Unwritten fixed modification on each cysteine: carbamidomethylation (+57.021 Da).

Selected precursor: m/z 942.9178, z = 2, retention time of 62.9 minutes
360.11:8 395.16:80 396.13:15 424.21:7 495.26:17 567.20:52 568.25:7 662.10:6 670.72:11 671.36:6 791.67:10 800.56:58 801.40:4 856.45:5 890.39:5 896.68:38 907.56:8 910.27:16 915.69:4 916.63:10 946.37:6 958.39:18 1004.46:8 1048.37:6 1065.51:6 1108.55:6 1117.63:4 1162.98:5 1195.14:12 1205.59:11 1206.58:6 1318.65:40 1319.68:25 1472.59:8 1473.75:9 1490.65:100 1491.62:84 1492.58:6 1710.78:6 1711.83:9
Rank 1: unassigned
Measured neutral mass: 1883.821 Da

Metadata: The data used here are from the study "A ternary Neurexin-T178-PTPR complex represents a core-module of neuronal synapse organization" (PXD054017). The study's record names Mus musculus and Rattus norvegicus. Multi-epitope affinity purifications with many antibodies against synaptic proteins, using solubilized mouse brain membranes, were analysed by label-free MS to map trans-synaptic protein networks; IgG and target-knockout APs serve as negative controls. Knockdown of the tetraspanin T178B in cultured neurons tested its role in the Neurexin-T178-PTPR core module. The sample: material: brain membrane fraction; treatment: affinity purification with anti-PTPRS; method: Orbitrap Elite, CID top10. The proteins were cleaved with trypsin. Acquired with CID fragmentation. Low-resolution MS/MS; allow 0.5 m/z on fragment masses.